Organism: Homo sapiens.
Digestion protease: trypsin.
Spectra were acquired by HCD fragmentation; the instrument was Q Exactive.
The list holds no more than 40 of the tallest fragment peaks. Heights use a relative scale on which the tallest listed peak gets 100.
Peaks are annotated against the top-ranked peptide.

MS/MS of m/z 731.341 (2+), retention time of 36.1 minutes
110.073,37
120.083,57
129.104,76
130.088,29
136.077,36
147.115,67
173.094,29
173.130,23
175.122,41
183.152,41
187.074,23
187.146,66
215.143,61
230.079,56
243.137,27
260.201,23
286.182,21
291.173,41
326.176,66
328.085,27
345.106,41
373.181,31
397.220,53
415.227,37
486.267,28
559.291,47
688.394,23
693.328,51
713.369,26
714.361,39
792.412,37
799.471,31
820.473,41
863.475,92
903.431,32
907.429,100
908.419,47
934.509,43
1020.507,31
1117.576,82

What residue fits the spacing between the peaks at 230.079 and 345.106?
The observed gap, 115.027, agrees with the residue mass of aspartate (D), 115.027.

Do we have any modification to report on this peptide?
Yes, carbamidomethylation on C8.

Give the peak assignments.
147.115 -> y1 +K, 291.173 -> y3 +GS, 693.328 -> y6 +C[Carbamidomethyl]EI, 792.412 -> y7 +V, 907.429 -> y8 +D, 1020.507 -> y9 +I, 1117.576 -> y10 +P, 559.291 -> y10(2+), 230.079 -> b2 +DN, 345.106 -> b3 +D, 129.104 -> y1-H2O, 130.088 -> y1-NH3, 328.085 -> b3-NH3, 326.176 -> internal DPI

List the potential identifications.
DNDPIDVC[Carbamidomethyl]EIGSK (confident)